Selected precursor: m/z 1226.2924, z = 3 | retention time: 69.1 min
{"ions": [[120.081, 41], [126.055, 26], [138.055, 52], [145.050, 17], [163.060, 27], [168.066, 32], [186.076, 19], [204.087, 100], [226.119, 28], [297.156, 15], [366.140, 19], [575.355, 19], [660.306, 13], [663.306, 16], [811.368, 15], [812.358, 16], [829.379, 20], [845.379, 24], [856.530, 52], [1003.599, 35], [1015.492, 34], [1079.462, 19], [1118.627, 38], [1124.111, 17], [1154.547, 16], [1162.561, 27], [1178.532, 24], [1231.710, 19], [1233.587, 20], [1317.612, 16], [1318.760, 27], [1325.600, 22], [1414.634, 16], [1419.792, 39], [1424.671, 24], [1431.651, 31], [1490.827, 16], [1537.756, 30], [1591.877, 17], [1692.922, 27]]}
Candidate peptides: {"QNIGQNSSPDIYNPQAGSITTATSLDFPALW(+15.99)LLK": "low"}
Ion assignments:
- y4, 575.355
- y7, 856.530
- y8, 1003.599
- y9, 1118.627
- y10, 1231.710
- y12, 1419.792
- y13, 1490.827
- y14, 1591.877
- y15, 1692.922
- b8, 829.379
- b11, 1154.547
- b12, 1317.612
- b13, 1431.651
- b8-H2O, 811.368
- b8-NH3, 812.358
- b13-NH3, 1414.634
- internal PQ, 226.119
- internal PQA, 297.156
- immonium F, 120.081

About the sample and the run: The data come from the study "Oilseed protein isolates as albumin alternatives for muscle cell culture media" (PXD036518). Experimental condition: organism: Glycine max; material: soybean protein isolate; extract: alkaline extraction, acid precipitation, soluble at pH 7.2, ultrafiltration 3 kDa. Digest: trypsin. The instrument was Orbitrap Exploris 480, and the fragmentation method was HCD.